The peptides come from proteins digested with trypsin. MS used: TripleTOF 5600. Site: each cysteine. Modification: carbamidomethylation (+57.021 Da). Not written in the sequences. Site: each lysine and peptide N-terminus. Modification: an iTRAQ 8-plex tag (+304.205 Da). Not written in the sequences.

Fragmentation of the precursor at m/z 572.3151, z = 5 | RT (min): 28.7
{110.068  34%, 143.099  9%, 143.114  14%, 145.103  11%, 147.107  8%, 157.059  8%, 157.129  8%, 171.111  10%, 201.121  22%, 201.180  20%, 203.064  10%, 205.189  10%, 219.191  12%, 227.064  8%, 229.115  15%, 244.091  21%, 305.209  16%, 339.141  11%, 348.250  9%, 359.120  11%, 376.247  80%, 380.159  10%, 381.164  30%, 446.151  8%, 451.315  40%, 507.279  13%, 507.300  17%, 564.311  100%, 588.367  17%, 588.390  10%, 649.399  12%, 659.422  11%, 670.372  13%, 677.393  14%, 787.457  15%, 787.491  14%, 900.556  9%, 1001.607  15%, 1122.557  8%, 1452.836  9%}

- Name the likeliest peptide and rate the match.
  AMGLSDQDIVALSGGHTLGAAHK (prob. 0.99)

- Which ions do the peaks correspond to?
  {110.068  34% [imm. H], 143.099  9% [?], 143.114  14% [?], 145.103  11% [?], 147.107  8% [?], 157.059  8% [?], 157.129  8% [?], 171.111  10% [int. GL], 201.121  22% [int. LS], 201.180  20% [?], 203.064  10% [int. SD], 205.189  10% [?], 219.191  12% [?], 227.064  8% [?], 229.115  15% [?], 244.091  21% [int. DQ], 305.209  16% [?], 339.141  11% [int. SGGH], 348.250  9% [a1], 359.120  11% [int. DQD], 376.247  80% [b1], 380.159  10% [?], 381.164  30% [?], 446.151  8% [int. SDQD], 451.315  40% [y1], 507.279  13% [?], 507.300  17% [?], 564.311  100% [b3], 588.367  17% [y2], 588.390  10% [?], 649.399  12% [a4], 659.422  11% [y3], 670.372  13% [y11^2], 677.393  14% [b4], 787.457  15% [y5], 787.491  14% [?], 900.556  9% [y6], 1001.607  15% [y7], 1122.557  8% [b8], 1452.836  9% [y12]}

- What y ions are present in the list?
  y1, y2, y3, y5, y6, y7, y11 and y12.

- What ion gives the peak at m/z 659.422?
  m/z 659.422 is due to y3, that is, the last 3 residues (AHK), charge 1+.

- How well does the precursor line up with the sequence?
  +0.5 ppm, based on a calculated m/z of 572.3148.